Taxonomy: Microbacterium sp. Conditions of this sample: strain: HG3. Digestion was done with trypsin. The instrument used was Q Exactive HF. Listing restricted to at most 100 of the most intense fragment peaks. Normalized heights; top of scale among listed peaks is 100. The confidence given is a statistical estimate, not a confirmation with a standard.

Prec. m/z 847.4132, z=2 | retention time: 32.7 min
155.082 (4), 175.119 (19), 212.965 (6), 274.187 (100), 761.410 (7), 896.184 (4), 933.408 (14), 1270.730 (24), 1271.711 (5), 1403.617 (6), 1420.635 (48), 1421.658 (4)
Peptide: RAFEEGGADLSATDVR 60%
Neutral mass: 1692.812 Da
Assigned peaks: 175.12 [y1], 274.19 [y2], 761.41 [y7], 933.41 [b9], 1403.62 [b14-NH3], 1420.64 [b14]